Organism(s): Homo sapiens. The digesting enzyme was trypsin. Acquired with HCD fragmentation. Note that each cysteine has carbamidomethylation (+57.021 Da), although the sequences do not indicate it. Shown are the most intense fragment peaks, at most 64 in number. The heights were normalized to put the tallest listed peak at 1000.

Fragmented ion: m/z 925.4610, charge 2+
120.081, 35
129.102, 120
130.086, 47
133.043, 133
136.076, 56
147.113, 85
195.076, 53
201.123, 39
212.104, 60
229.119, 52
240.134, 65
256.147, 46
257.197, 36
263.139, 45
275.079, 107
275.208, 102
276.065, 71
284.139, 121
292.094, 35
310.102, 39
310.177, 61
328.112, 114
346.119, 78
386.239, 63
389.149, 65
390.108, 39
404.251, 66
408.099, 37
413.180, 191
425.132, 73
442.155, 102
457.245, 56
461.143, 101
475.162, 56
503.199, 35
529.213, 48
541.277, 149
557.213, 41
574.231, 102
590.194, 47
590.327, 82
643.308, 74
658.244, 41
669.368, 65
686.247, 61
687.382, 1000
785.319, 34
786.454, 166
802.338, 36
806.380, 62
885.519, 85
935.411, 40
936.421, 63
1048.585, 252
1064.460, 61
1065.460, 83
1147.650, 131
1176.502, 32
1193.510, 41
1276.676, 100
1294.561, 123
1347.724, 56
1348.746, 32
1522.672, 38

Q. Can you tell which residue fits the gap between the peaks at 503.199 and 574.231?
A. They sit 71.032 apart, and that matches alanine (A) (residue mass 71.037).

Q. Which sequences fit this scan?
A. LDCNAEVYVVPWEKK
Certainty: 0.99

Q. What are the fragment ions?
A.
- y1-H2O, 129.102
- y1-NH3, 130.086
- C(cam) immonium, 133.043
- Y immonium, 136.076
- y1, 147.113
- a2, 201.123
- b2, 229.119
- y2-H2O, 257.197
- int(VY), 263.139
- int(CN), 275.079
- y2, 275.208
- int(DC), 276.065
- int(PW), 284.139
- int(CNA), 346.119
- y3-H2O, 386.239
- b3, 389.149
- int(DCN), 390.108
- y3, 404.251
- int(PWE), 413.180
- int(DCNA), 461.143
- int(CNAE), 475.162
- b4, 503.199
- int(PWEK), 541.277
- b5, 574.231
- y4, 590.327
- y5-H2O, 669.368
- b6-NH3, 686.247
- y5, 687.382
- b7-NH3, 785.319
- y6, 786.454
- b7, 802.338
- y7, 885.519
- y8, 1048.585
- b9, 1064.460
- y9, 1147.650
- y10, 1276.676
- y11, 1347.724

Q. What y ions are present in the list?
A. y1, y2, y3, y4, y5, y6, y7, y8, y9, y10 and y11.

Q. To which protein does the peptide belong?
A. Kininogen-1 (KNG1, P01042), residues 349 to 363.

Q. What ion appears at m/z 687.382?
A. That's y5 at m/z 687.382, in other words the last 5 residues (PWEKK), charge 1+.